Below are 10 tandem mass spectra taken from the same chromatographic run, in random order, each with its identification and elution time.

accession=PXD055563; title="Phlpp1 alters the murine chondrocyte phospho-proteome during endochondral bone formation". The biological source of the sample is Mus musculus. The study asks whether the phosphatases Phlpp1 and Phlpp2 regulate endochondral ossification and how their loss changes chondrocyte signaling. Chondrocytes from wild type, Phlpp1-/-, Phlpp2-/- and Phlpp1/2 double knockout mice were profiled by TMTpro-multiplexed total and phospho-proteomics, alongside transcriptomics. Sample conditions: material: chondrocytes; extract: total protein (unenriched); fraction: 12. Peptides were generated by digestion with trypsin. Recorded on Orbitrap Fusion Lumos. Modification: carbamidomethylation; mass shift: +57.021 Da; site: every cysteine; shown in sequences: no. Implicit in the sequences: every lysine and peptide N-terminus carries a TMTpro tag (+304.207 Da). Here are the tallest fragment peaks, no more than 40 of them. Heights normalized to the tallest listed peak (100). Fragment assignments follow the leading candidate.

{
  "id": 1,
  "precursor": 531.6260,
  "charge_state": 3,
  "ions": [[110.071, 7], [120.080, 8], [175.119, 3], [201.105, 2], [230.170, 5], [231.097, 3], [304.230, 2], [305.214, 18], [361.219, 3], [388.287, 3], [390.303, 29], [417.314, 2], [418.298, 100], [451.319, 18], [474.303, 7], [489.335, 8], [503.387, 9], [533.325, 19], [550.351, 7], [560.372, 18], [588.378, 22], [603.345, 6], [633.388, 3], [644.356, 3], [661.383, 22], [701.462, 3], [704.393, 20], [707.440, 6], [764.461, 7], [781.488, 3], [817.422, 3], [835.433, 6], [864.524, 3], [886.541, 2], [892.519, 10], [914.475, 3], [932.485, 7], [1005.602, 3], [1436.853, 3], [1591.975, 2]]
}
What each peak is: 418.298 b1 | 390.303 a1 | 661.383 b3 | 704.393 y6 | 533.325 b2 | 305.214 whole tag | 474.303 y4 | 932.485 y8 | 835.433 y7 | 603.345 y5 | 633.388 a3 | 175.119 y1 | 361.219 y3 | 644.356 b3-NH3 | 914.475 y8-H2O | 817.422 y7-H2O | 231.097 int. TE
Candidate: LDQPMTEIVSR
P(correct): 99%
Other contenders: none close
Probable second peptide in the scan: LAAFGQLHK (3+, m/z 531.66): 451.319 y1 | 489.335 b2 | 560.372 b3 | 588.378 y2 | 701.462 y3 | 707.440 b4 | 764.461 b5 | 886.541 y5 | 892.519 b6 | 1005.602 b7
Elution time: 81.3 minutes

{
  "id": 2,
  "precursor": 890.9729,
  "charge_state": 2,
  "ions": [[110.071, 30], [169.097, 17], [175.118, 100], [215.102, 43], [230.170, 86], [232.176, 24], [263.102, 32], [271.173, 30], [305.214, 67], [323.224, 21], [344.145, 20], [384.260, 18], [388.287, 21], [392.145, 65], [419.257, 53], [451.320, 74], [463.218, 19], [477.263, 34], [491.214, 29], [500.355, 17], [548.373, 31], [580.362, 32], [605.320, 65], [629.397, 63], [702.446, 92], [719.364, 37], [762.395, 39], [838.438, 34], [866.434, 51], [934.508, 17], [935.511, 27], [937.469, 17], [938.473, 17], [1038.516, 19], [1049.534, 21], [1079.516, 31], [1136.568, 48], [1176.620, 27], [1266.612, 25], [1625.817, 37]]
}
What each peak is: 451.320 y1 | 305.214 whole tag | 605.320 b3 | 419.257 b1 | 866.434 b6 | 719.364 b5 | 838.438 a6 | 580.362 y2 | 1176.620 y8 | 1038.516 b8 | 938.473 b7 M+1 | 937.469 b7
Candidate: NADGGFATYEK
P(correct): 99%
Other contenders: none close
Elution time: 65.2 minutes

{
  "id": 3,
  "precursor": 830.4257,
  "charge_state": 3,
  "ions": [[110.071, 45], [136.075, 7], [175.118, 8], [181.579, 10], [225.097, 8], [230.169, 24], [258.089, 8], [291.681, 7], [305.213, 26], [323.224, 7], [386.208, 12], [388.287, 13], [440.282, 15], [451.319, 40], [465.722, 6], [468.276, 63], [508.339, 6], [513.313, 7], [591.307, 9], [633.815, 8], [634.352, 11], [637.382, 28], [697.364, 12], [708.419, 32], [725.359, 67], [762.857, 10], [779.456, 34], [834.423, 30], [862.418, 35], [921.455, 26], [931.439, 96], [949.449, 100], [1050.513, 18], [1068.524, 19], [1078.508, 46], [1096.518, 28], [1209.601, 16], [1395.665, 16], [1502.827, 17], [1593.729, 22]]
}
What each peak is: 949.449 b5 | 931.439 b5-H2O | 725.359 b3 | 468.276 b1 | 1078.508 b6-H2O | 110.071 Imm-H | 451.319 y1 | 862.418 b4 | 779.456 y5 | 708.419 y4 | 834.423 a4 | 1096.518 b6 | 637.382 y3 | 921.455 a5 | 305.213 whole tag | 1593.729 b11-H2O | 1068.524 a6 | 1395.665 b9 | 1209.601 b7 | 440.282 a1 | 697.364 a3 | 762.857 b10^2 | 225.097 int. HS | 633.815 b8^2 | 258.089 int. PC | 136.075 Imm-Y
Candidate: YPCHSFIGEESVAAGEK
P(correct): 99%
Other contenders: none close
Elution time: 71.9 minutes

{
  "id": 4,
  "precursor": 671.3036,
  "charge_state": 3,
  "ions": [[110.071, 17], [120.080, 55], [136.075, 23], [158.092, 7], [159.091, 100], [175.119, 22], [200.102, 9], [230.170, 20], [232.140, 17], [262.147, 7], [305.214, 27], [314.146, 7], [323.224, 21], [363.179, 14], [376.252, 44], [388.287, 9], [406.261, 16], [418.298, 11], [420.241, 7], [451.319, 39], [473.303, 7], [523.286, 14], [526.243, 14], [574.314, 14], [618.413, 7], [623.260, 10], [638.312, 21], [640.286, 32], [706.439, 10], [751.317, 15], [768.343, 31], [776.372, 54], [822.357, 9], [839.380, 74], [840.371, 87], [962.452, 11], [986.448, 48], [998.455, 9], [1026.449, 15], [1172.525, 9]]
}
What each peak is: 159.091 Imm-W | 840.371 b5 | 839.380 y7 | 120.080 Imm-F | 776.372 b5-CH4SO | 986.448 y8 | 376.252 b1 | 640.286 y5 | 768.343 y6 | 305.214 whole tag | 136.075 Imm-Y | 175.119 y1 | 638.312 b3 | 232.140 y2 | 1026.449 b6 | 751.317 y6-NH3 | 363.179 y3 | 574.314 b3-CH4SO | 526.243 y4 | 523.286 b2 | 962.452 b6-CH4SO | 623.260 y5-NH3 | 822.357 b5-H2O | 200.102 int. AQ | 998.455 a6 | 1172.525 y9 | 158.092 y1-NH3 | 314.146 int. AQN
Candidate: AM(ox)DSDWFAQNYMGR
P(correct): 99%
Other contenders: none close
Elution time: 87.1 minutes

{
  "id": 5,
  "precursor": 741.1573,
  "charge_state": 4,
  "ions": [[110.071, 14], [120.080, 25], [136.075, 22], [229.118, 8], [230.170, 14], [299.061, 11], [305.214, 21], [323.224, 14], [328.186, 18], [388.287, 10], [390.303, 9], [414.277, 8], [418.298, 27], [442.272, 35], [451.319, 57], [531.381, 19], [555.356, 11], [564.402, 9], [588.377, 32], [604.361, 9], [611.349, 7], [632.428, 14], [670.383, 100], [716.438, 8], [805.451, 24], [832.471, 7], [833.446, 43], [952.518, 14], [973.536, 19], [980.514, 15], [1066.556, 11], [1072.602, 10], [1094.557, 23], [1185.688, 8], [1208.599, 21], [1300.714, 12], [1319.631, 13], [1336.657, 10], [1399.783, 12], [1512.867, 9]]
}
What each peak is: 670.383 b3 | 451.319 y1 | 833.446 b4 | 442.272 b1 | 588.377 y2 | 120.080 Imm-F | 805.451 a4 | 1094.557 b6 | 136.075 Imm-Y | 305.214 whole tag | 1208.599 b7 | 973.536 y5 | 328.186 int. IVD | 980.514 b5 | 110.071 Imm-H | 952.518 a5 | 1319.631 b8-NH3 | 1300.714 y8 | 1399.783 y9 | 555.356 b2 | 1066.556 a6 | 1072.602 y6 | 1336.657 b8 | 1512.867 y10 | 414.277 a1 | 229.118 int. ID | 1185.688 y7 | 716.438 y3
Candidate: HIDYFNNQIIVDLVEQQHK
P(correct): 99%
Other contenders: none close
Elution time: 107.6 minutes

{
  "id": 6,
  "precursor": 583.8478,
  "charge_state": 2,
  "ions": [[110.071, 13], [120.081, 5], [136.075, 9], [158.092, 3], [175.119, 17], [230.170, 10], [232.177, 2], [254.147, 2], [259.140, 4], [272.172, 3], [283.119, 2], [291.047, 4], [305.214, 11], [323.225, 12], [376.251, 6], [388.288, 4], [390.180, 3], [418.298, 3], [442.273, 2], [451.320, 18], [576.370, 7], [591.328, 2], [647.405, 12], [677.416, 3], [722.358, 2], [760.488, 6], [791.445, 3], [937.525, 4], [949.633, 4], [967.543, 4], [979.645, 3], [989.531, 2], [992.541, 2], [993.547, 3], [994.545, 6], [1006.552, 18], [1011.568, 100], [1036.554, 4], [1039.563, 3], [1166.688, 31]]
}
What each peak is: 1166.688 precursor | 175.119 y1 | 647.405 b4 | 305.214 whole tag | 576.370 b3 | 760.488 b5 | 376.251 b1 | 259.140 y2-NH3 | 158.092 y1-NH3 | 390.180 y3-NH3 | 791.445 y7 | 591.328 y5
Candidate: AVTAIMTR
P(correct): 99%
Other contenders: none close
Elution time: 68.2 minutes

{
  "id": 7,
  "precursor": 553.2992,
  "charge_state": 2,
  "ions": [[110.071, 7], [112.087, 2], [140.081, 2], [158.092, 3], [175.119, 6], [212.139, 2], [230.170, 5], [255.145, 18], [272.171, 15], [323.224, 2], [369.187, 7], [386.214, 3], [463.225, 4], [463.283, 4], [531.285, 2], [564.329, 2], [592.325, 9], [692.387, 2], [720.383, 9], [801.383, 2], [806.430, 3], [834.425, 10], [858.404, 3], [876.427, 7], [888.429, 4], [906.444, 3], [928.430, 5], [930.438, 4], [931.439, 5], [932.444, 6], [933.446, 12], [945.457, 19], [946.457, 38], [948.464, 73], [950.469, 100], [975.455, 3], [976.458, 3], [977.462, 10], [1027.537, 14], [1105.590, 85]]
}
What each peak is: 1105.590 precursor | 255.145 y2-NH3 | 272.171 y2 | 834.425 b5 | 592.325 b3 | 720.383 b4 | 369.187 y3-NH3 | 175.119 y1 | 463.283 b2 | 386.214 y3 | 158.092 y1-NH3 | 806.430 a5 | 112.087 Imm-R-NH3 | 692.387 a4 | 564.329 a3
Candidate: GTEQNPR
P(correct): 99%
Other contenders: none close
Elution time: 16.3 minutes

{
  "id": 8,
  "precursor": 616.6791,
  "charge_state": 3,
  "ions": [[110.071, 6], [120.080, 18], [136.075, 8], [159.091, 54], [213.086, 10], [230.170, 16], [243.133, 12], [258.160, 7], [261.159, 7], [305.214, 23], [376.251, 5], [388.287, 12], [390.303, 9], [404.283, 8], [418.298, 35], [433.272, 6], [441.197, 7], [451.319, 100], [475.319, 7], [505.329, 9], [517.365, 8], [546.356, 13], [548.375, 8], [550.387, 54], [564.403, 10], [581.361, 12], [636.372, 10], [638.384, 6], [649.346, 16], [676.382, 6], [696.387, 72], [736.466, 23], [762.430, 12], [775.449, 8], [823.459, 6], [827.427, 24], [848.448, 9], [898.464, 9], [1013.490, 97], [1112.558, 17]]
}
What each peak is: 451.319 y1 | 1013.490 b6 | 696.387 b3 | 159.091 Imm-W | 550.387 y2 | 418.298 b1 | 827.427 b4 | 736.466 y3 | 305.214 whole tag | 1112.558 b7 | 581.361 b2 | 898.464 b5 | 390.303 a1 | 136.075 Imm-Y
Candidate: LYDMADVWVK
P(correct): 99%
Other contenders: none close
Elution time: 110.7 minutes

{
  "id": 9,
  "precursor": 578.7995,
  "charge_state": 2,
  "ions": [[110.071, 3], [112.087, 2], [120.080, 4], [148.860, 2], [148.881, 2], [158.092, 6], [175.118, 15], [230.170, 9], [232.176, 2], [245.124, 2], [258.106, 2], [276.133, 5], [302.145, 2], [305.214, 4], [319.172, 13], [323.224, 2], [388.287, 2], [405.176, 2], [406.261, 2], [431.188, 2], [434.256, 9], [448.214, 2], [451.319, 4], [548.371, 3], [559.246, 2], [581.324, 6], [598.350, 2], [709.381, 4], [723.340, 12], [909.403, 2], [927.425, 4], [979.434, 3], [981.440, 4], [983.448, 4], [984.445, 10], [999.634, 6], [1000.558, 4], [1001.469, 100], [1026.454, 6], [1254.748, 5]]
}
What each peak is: 175.118 y1 | 319.172 y3 | 723.340 y6 | 434.256 b1 | 158.092 y1-NH3 | 581.324 b2 | 305.214 whole tag | 120.080 Imm-F | 709.381 b3 | 302.145 y3-NH3 | 405.176 int. FQE | 112.087 Imm-R-NH3 | 448.214 y4 | 245.124 y2-NH3 | 406.261 a1 | 431.188 y4-NH3 | 559.246 y5-NH3
Candidate: EFQEGSR
P(correct): 99%
Other contenders: none close
Elution time: 35.4 minutes

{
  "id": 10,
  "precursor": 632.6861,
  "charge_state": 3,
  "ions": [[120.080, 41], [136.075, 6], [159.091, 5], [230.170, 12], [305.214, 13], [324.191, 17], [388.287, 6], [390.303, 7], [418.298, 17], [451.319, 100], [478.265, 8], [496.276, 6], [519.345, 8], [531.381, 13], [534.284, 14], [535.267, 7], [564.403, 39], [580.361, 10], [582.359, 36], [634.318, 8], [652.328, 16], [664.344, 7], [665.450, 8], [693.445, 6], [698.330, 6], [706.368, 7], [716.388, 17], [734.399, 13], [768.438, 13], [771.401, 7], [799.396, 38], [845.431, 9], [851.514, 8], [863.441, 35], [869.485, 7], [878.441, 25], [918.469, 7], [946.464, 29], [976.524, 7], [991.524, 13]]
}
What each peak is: 451.319 y1 | 120.080 Imm-F | 564.403 y2 | 799.396 b4 | 946.464 b5 | 652.328 b3 | 305.214 whole tag | 851.514 y5 | 634.318 b3-H2O | 665.450 y3 | 771.401 a4 | 918.469 a5
Candidate: MESFFVGETLK
P(correct): 99%
Other contenders: none close
Elution time: 107.9 minutes